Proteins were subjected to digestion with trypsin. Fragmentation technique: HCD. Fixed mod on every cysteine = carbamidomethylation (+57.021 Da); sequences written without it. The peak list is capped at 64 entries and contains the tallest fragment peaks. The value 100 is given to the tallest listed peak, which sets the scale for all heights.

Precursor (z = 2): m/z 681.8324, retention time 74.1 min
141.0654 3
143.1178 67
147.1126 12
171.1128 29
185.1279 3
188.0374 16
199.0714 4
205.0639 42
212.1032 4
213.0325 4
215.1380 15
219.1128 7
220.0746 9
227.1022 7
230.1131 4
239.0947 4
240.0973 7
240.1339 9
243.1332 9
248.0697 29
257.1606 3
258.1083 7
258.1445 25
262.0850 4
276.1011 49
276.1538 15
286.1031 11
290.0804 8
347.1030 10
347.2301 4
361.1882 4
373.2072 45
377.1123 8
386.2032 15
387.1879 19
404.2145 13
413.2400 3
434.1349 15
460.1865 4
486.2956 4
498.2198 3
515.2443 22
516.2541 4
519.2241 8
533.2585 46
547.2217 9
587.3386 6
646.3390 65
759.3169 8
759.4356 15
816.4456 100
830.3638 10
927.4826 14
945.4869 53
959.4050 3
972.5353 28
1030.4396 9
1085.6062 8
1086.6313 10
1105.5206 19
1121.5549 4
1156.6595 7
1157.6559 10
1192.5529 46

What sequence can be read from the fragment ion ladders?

Precursor (2+) at m/z 681.8324: neutral mass 1361.650 Da.

Series: y; read from: C-terminus; start: water plus a proton (19.018):
y1 147.1126: +128.0948 = K
y2 276.1538: +129.0412 = E
y3 404.2145: +128.0607 = Q
y4 533.2585: +129.0440 = E
y5 646.3390: +113.0805 = L/I
y7 816.4456: +170.1066 = a gap (could be A + V, or G + L/I, in either order)
y8 945.4869: +129.0413 = E
y9 1105.5206: +160.0337 = C(+57.02)
y10 1192.5529: +87.0323 = S
Mass difference, last y ion to MH+: 170.10 = a gap (could be A + V, or G + L/I, in either order)

In the b series, reading runs from the N-terminus and begins at a proton (1.007):
b2 171.1128: +170.1055 = a gap (could be A + V, or G + L/I, in either order)
b3 258.1445: +87.0317 = S
b5 547.2217: +289.0772 = a gap (could be C(+57.02) + E, in either order)

Putting the steps together: [gap 170.1055]SCE[gap 170.1066]LEQEK. This is not a full sequence. Read L as L or I.

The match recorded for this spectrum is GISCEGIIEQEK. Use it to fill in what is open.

GI weighs 170.106, for the gap of 170.1055.
GI weighs 170.106, for the gap of 170.1066.
The whole peptide comes to 1361.650 Da, against 1361.650 measured.

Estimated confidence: 0.99
What each peak is: y1 at 147.1126; y2 at 276.1538; y3 at 404.2145; y4 at 533.2585; y5 at 646.3390; y7 at 816.4456; y8 at 945.4869; y9 at 1105.5206; y10 at 1192.5529; b2 at 171.1128; b3 at 258.1445; b5 at 547.2217; y3-H2O at 386.2032; y3-NH3 at 387.1879; y4-H2O at 515.2443; y8-H2O at 927.4826; b3-H2O at 240.1339; a2 at 143.1178; a5 at 519.2241; internal-IE-CO at 215.1380; internal-SC-CO at 220.0746; internal-EQ-CO at 230.1131; internal-EQ-H2O at 240.0973; internal-IE at 243.1332; internal-SC at 248.0697; internal-EQ at 258.1083; internal-CE-CO at 262.0850; internal-CE at 290.0804; internal-CEG at 347.1030; internal-SCE at 377.1123; internal-EGII at 413.2400; internal-SCEG at 434.1349; internal-CEGI at 460.1865
Looks chimeric with: GM(ox)ALGVTQTLPEK (2+), giving b2 at 205.0639; b3 at 276.1011; y3 at 373.2072; y4 at 486.2956; y5 at 587.3386; y9 at 972.5353; y11 at 1156.6595